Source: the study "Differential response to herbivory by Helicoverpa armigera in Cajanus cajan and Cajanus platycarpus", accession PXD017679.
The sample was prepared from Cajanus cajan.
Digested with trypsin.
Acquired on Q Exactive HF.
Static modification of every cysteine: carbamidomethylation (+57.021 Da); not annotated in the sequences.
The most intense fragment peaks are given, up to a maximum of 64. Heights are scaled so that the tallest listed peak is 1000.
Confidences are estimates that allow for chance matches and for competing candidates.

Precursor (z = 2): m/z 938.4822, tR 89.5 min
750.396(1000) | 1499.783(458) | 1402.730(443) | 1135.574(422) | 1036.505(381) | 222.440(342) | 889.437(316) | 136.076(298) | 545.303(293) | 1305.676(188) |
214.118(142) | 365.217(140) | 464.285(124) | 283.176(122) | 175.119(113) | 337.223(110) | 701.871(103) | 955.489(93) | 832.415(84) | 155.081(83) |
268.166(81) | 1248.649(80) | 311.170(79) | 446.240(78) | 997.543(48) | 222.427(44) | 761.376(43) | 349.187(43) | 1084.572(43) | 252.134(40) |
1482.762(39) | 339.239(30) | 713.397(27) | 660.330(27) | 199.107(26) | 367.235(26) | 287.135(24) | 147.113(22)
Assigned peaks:
y1 +R 175.119
y4 +LQE 545.303
y5 +D 660.330
y6 +T 761.376
y7 +A 832.415
y8 +G 889.437
y9 +F 1036.505
y10 +V 1135.574
y11 +I 1248.649
y12 +G 1305.676
y13 +P 1402.730
y13^2+ 701.871
y14 +P 1499.783
y14^2+ 750.396
b3 +GGV 214.118
y2-17 287.135
y14-17 1482.762
int PG 155.081
int PPG 252.134
int PGI 268.166
int PPGI 365.217
int PGIV 367.235
int PPGIV 464.285
imm Y 136.076
Likeliest peptide: GGVYPPGIVFGATDLQER
Estimated probability: 0.99
Could also be: none
PTMs: none; Precursor mass error: -1.5 ppm; Explained intensity: 82%; Cleavages seen: 13 of 17; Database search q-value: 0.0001; From protein: Saccharopine dehydrogenase NADP binding domain-containing protein (KK1_038369, A0A151RCP8); Position in protein: 373-390; Observed mass: 1874.950 Da